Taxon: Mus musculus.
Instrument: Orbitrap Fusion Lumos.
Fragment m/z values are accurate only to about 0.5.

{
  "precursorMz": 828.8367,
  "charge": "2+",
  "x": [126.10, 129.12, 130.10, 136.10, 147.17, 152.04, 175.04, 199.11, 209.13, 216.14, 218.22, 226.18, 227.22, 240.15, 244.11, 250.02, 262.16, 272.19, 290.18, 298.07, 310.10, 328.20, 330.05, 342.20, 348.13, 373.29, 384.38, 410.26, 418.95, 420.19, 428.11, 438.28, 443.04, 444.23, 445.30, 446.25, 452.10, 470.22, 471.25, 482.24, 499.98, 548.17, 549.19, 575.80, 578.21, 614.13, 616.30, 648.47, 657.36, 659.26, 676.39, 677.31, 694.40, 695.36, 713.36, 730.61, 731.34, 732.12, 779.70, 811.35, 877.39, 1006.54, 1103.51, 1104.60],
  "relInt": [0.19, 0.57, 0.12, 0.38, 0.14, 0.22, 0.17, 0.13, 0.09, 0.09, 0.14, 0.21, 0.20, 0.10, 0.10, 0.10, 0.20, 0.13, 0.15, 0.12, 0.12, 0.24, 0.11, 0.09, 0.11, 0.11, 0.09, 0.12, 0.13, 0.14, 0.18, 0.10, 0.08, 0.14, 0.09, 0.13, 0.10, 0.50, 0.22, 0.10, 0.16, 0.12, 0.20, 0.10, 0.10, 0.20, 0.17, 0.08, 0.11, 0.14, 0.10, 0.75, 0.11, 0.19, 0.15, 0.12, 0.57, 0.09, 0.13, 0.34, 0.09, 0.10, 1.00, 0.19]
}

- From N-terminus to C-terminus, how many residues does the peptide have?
  The peptide is 13 residues long.

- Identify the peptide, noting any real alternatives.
  S[Phospho]EEKPETVEEEDR
P(correct): 0.99

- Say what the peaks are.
  175.04 y1, 199.11 b2-H3PO4, 272.19 y2-H2O, 290.18 y2, 328.20 b3-H3PO4, 548.17 y4, 616.30 y10++, 659.26 y5-H2O, 677.31 y5, 877.39 y7, 1006.54 y8, 1103.51 y9, 1104.60 y9 isotope

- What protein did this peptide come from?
  Caytaxin (Atcay, Q8BHE3), residues 347 to 359.

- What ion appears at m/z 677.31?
  The signal at m/z 677.31 is annotated y5: the last 5 residues (EEEDR), charge 1+.

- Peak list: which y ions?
  y1, y2, y4, y5, y7, y8, y9 and y10.

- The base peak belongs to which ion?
  The m/z 1103.51 peak is y9, meaning the last 9 residues (PETVEEEDR), charge 1+.